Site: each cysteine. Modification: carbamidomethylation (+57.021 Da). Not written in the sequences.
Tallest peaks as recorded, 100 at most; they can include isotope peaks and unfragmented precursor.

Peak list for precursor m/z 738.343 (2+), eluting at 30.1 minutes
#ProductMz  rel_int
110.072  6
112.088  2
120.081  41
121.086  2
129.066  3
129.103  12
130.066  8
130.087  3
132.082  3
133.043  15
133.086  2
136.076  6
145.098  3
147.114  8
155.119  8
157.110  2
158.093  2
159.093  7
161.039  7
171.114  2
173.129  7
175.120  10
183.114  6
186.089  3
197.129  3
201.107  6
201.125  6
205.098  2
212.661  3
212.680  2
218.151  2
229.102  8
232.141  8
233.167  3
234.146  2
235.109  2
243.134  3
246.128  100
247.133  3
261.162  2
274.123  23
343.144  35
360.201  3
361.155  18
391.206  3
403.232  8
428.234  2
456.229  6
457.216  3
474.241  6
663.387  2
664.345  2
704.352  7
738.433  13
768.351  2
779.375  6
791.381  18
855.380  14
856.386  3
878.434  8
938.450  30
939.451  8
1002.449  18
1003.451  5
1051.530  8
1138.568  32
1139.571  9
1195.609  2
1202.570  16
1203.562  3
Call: CISIFSFM(ox)NQGR
Probability correct: 0.99
Mods: oxidation on M8; Backbone bonds with an ion: 9 of 11; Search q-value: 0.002; Protein: Scleritin (I1VRM5); Residues: 93-104; Measured neutral mass: 1474.671 Da; Order not shown by the fragments: C1-I2, F7-M8
Peak assignments: [(112.088, "Imm-R-NH3"), (120.081, "Imm-F"), (121.086, "Imm-F iso1"), (133.043, "a1"), (157.110, "y1-H2O"), (158.093, "y1-NH3"), (173.129, "internal IS-CO"), (175.120, "y1"), (183.114, "internal IS-H2O"), (186.089, "internal QG"), (201.125, "internal IS"), (232.141, "y2"), (233.167, "internal IF-CO"), (235.109, "internal FS"), (246.128, "a2"), (247.133, "a2 iso1"), (261.162, "internal IF"), (274.123, "b2"), (343.144, "b3-H2O"), (360.201, "y3"), (361.155, "b3"), (456.229, "b4-H2O"), (457.216, "y4-NH3"), (474.241, "b4"), (704.352, "y6-CH4SO"), (768.351, "y6"), (791.381, "y7-CH4SO"), (855.380, "y7"), (856.386, "y7 iso1"), (938.450, "y8-CH4SO"), (939.451, "y8-CH4SO iso1"), (1002.449, "b8"), (1003.451, "b8 iso1"), (1051.530, "y9-CH4SO"), (1138.568, "y10-CH4SO"), (1139.571, "y10-CH4SO iso1"), (1202.570, "y10")]

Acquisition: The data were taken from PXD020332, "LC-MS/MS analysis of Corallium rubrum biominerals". Sample species: Corallium rubrum. Sample conditions: material: sclerites; extract: insoluble organic matrix (acetic acid insoluble); setting: aquarium-cultured colonies, 18 °C seawater. The proteins were cleaved with trypsin. The mass spectrometer used for acquisition was Q Exactive HF.